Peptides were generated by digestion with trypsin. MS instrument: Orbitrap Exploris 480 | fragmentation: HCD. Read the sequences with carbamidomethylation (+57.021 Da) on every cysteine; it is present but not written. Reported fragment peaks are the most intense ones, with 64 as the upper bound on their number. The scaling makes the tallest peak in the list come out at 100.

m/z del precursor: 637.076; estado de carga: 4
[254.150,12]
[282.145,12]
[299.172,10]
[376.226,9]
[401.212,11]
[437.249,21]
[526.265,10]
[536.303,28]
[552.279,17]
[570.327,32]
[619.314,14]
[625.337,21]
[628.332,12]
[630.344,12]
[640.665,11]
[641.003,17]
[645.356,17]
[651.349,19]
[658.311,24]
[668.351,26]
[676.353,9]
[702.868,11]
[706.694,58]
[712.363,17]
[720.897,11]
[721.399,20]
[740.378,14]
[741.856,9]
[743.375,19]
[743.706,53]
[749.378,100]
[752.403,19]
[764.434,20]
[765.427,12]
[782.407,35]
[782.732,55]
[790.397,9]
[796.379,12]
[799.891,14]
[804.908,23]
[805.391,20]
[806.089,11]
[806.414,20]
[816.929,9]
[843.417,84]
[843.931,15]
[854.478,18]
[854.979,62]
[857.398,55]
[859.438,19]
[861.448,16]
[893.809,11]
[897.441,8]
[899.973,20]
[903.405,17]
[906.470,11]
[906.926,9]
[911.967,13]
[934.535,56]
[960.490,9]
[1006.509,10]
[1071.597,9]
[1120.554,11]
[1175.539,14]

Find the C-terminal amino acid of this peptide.
Arginine, symbol R.

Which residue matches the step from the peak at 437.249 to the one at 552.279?
A residue mass of 115.027, that of aspartate (D), matches the observed gap of 115.030.

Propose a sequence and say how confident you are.
  EAVQDDRVEVDAFHGLLVDYVR - 0.90

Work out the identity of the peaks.
437.249 = y3, 552.279 = y4, 651.349 = y5, 764.434 = y6, 934.535 = y8, 1071.597 = y9, 536.303 = y9²⁺, 645.356 = y11²⁺, 702.868 = y12²⁺, 752.403 = y13²⁺, 816.929 = y14²⁺, 668.351 = y17³⁺, 706.694 = y18³⁺, 749.378 = y19³⁺, 782.407 = y20³⁺, 806.089 = y21³⁺, 282.145 = b3-H2O, 299.172 = int(AVQ)

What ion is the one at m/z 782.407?
Assignment for m/z 782.407: y20³⁺, i.e. the last 20 residues (VQDDRVEVDAFHGLLVDYVR), charge 3+.

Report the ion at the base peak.
The peak at m/z 749.378 is assigned to y19³⁺, which represents the last 19 residues (QDDRVEVDAFHGLLVDYVR), charge 3+.